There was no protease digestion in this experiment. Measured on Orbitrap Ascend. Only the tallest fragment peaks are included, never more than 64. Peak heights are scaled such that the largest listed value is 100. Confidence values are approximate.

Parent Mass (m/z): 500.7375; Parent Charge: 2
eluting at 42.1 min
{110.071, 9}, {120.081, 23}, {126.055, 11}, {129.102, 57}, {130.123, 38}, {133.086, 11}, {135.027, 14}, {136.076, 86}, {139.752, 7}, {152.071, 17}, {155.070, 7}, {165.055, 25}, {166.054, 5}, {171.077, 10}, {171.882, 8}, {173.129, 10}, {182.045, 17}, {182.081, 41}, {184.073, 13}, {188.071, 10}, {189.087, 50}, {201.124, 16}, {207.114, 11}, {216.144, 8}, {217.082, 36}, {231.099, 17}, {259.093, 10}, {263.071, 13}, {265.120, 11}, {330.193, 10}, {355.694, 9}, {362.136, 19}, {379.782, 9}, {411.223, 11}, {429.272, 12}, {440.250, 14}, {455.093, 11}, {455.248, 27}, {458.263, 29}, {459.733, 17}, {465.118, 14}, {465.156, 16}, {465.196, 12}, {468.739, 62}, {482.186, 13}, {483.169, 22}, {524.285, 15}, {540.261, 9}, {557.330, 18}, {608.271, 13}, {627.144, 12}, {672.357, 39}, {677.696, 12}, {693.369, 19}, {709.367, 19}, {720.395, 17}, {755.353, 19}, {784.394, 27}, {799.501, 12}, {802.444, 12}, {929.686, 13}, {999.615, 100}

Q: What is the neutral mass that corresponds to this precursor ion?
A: Neutral mass = 2 × (m/z − 1.00728) = 999.460 Da.

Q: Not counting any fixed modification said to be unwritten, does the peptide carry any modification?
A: Yes, oxidation on M7.

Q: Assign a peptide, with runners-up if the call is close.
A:
1. SEKIVDM[Oxidation]Y | 0.99

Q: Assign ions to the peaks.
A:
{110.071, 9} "?", {120.081, 23} "?", {126.055, 11} "?", {129.102, 57} "?", {130.123, 38} "?", {133.086, 11} "?", {135.027, 14} "?", {136.076, 86} "imm Y", {139.752, 7} "?", {152.071, 17} "?", {155.070, 7} "?", {165.055, 25} "?", {166.054, 5} "?", {171.077, 10} "?", {171.882, 8} "?", {173.129, 10} "?", {182.045, 17} "?", {182.081, 41} "y1", {184.073, 13} "?", {188.071, 10} "?", {189.087, 50} "a2", {201.124, 16} "?", {207.114, 11} "?", {216.144, 8} "?", {217.082, 36} "b2", {231.099, 17} "?", {259.093, 10} "?", {263.071, 13} "?", {265.120, 11} "y2-CH4SO", {330.193, 10} "?", {355.694, 9} "?", {362.136, 19} "VDM[Oxidation] internal", {379.782, 9} "?", {411.223, 11} "?", {429.272, 12} "?", {440.250, 14} "b4-H2O", {455.093, 11} "?", {455.248, 27} "?", {458.263, 29} "b4", {459.733, 17} "?", {465.118, 14} "?", {465.156, 16} "?", {465.196, 12} "?", {468.739, 62} "prec-CH4SO++", {482.186, 13} "?", {483.169, 22} "?", {524.285, 15} "?", {540.261, 9} "?", {557.330, 18} "b5", {608.271, 13} "?", {627.144, 12} "?", {672.357, 39} "b6", {677.696, 12} "?", {693.369, 19} "?", {709.367, 19} "?", {720.395, 17} "y6-CH4SO", {755.353, 19} "?", {784.394, 27} "y6", {799.501, 12} "?", {802.444, 12} "?", {929.686, 13} "?", {999.615, 100} "?"

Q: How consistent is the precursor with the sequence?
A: The theoretical m/z is 500.7364, which gives an error of +2.1 ppm.